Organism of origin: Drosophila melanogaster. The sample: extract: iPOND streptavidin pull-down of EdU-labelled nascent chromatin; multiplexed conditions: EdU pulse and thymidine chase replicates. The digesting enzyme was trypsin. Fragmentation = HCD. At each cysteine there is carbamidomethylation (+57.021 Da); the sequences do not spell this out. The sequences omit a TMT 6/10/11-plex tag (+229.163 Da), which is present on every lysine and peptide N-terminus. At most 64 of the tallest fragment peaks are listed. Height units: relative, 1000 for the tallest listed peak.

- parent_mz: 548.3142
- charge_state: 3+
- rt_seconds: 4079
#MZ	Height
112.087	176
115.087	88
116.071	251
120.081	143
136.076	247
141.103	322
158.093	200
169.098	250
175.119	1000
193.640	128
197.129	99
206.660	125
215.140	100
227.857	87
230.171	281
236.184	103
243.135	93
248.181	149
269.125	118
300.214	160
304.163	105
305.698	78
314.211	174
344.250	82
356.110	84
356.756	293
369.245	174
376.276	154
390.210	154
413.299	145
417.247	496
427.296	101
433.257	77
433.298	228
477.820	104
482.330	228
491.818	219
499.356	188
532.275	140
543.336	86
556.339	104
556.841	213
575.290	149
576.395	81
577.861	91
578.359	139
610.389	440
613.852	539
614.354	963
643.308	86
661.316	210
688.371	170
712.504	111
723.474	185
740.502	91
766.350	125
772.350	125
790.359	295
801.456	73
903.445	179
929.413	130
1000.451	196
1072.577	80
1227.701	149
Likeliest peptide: RIQLLEEDLER
Assignment confidence: 99%
Modifications: only the fixed ones
Elemental formula: C68[13C]4H124N19[15N]O23
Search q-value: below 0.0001
Order not fixed by the main ion series: none
Ion assignments: 175.119: y(1), 304.163: y(2), 417.247: y(3), 532.275: y(4), 661.316: y(5), 790.359: y(6), 903.445: y(7), 193.640: b(1)++, 499.356: b(2), 314.211: b(3)++, 740.502: b(4), 427.296: b(5)++, 491.818: b(6)++, 556.339: b(7)++, 613.852: b(8)++, 158.093: y(1)-NH3, 643.308: y(5)-H2O, 772.350: y(6)-H2O, 482.330: b(2)-NH3, 610.389: b(3)-NH3, 305.698: b(3)-NH3++, 723.474: b(4)-NH3, 712.504: a(4), 215.140: internal LE-CO, 243.135: internal LE, 112.087: imm(R-NH3), 230.171: cleaved tag